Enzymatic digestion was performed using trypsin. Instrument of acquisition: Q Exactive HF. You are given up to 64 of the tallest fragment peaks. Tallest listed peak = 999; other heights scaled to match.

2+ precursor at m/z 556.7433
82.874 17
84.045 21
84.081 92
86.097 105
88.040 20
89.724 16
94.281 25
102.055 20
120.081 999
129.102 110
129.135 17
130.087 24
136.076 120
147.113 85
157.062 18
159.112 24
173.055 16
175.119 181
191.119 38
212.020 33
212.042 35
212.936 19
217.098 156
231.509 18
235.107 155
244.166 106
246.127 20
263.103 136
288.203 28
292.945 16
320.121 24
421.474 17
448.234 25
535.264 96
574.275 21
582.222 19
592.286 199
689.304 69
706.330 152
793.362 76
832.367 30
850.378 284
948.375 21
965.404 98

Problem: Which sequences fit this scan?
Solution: FDGSNGSC[+57.0215]LR
Conf.: 0.99

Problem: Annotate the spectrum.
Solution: 86.097 (L/I immonium); 88.040 (D immonium); 120.081 (F immonium); 173.055 (internal-DG); 175.119 (y1); 235.107 (a2); 263.103 (b2); 288.203 (y2); 320.121 (b3); 448.234 (y3); 535.264 (y4); 574.275 (y5-H2O); 592.286 (y5); 689.304 (y6-NH3); 706.330 (y6); 793.362 (y7); 832.367 (y8-H2O); 850.378 (y8); 948.375 (y9-NH3); 965.404 (y9)

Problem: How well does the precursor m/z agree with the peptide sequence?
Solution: Calculation gives m/z 556.7431, hence an error of +0.4 ppm.

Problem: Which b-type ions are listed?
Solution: b2 and b3.